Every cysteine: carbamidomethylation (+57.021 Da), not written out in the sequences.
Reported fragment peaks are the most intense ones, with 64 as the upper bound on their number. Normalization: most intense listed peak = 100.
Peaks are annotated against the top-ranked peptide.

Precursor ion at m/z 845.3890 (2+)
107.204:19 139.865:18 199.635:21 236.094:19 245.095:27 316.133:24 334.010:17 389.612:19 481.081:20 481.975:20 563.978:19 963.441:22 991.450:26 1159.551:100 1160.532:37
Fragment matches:
y10+ 991.450
y12+ +PA 1159.551
b2+ +M[Oxidation]P 245.095
b3+ +A 316.133
First choice: M[Oxidation]PASQPAPSSGYGPGNR, very likely
PTMs: oxidation on M1
Elemental formula: C70H108N22O25S
Precursor mass error: +3.4 ppm
Intensity explained: 43%
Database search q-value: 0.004
Source protein: Reticulon-like protein (LOC112289448, A0A2K1JPG2)
Taxon: Physcomitrium patens
Measured neutral mass: 1688.763 Da
Order not fixed by the main ion series: M1-P2, S4-Q5, P6-A7, P8-R17

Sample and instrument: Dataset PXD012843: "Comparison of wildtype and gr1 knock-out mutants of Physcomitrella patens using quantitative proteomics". The sample derives from Physcomitrium patens. Experimental condition: material: protonema; treatment: low light; mixed genotypes: wild type background (plastid roGFP2 sensor line) and gr1 knockout. Proteolysis: trypsin. Instrument: Q Exactive (fragmentation by HCD).